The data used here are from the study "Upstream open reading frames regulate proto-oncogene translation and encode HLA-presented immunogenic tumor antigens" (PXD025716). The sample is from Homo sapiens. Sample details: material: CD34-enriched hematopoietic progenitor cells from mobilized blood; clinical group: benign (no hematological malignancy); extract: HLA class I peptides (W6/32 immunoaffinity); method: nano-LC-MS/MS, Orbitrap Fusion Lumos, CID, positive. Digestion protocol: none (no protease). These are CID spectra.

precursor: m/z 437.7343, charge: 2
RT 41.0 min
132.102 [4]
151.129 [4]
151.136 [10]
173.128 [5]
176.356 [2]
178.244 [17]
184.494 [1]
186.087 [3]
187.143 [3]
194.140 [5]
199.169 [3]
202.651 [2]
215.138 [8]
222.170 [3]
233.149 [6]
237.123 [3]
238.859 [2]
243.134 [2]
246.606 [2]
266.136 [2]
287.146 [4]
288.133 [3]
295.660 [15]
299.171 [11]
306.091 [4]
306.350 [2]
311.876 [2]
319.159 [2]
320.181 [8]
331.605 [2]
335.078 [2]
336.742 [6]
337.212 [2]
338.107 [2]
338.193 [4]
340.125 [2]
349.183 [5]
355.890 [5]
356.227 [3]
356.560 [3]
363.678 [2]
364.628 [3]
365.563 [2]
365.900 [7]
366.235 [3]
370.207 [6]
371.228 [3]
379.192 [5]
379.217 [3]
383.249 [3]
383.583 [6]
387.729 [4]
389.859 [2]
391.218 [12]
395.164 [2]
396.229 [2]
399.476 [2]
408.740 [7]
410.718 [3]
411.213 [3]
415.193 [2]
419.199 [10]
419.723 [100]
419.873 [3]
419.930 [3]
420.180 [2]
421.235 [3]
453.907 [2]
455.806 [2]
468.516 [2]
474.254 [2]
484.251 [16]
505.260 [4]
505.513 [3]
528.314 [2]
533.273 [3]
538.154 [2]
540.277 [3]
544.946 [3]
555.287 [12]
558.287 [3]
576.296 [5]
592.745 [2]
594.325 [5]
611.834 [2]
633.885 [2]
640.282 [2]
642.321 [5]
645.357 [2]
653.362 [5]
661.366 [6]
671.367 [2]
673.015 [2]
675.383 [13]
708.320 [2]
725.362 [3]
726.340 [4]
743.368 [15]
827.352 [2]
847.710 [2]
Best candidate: NAIANASTL
How sure: almost certain
Other possibilities: nothing close
Modified residues: none
Molecular formula: C36H63N11O14
Calculated monoisotopic mass: 873.4556 Da
Explained intensity: 24%
Cleavages seen: 7 of 8
From protein: U2 small nuclear ribonucleoprotein A' (SNRPA1, P09661)
Protein positions: 206-214
Species: Homo sapiens
Neutral mass: 873.454 Da
Peak annotations:
484.251	b5
743.368	b8
391.218	y4
555.287	b6
299.171	b3
215.138	y2-H2O
320.181	y3
370.207	b4
233.149	y2
576.296	y6
642.321	b7
505.260	y5
726.340	b8-NH3
132.102	y1
725.362	b8-H2O
558.287	y6-H2O
186.087	b2
671.367	y7-H2O
Probably mixed in: SIFGGAKPV (2+, m/z 438.25): y6 528.314, b6 533.273, b7 661.366, y7 675.383